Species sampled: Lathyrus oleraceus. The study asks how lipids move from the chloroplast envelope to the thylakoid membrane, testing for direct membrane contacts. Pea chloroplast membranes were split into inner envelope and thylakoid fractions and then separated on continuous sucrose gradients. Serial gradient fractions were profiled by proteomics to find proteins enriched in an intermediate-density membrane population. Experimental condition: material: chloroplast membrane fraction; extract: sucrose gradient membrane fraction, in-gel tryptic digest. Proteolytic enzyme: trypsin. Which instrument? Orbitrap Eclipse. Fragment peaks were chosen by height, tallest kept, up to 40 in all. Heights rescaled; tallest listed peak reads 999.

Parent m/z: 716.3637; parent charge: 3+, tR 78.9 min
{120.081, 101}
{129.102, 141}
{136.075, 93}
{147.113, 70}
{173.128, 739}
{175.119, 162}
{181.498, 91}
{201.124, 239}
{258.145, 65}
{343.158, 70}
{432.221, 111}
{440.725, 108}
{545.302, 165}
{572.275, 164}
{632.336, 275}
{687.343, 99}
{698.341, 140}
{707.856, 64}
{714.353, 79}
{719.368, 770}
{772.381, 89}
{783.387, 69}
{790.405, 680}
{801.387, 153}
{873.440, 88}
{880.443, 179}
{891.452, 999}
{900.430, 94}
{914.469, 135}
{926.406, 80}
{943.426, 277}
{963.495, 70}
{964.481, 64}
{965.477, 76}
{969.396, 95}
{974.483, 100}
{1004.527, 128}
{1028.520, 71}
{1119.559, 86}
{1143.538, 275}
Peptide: SLGDKWNLNDLTASSIQER
Confidence: secure
Calculated monoisotopic mass: 2146.0655 Da | Precursor error: +1.8 ppm | Explained intensity: 74% | Cleavages seen: 14 of 18 | Source protein: Uncharacterized protein (KIW84_015818, A0A9D5H117) | Residues: 38-56 | Order not shown by the fragments: S1-L2, D4-W6, Q17-E18
Labelled peaks: 173.128 = a2, 175.119 = y1, 201.124 = b2, 258.145 = b3, 343.158 = int. LND, 432.221 = y3, 545.302 = y4, 572.275 = b10++, 632.336 = y5, 687.343 = b6, 719.368 = y6, 783.387 = b7-H2O, 790.405 = y7, 801.387 = b7, 873.440 = y8-H2O, 891.452 = y8, 914.469 = b8, 965.477 = y17-NH3++, 1004.527 = y9, 1028.520 = b9, 1119.559 = y10, 1143.538 = b10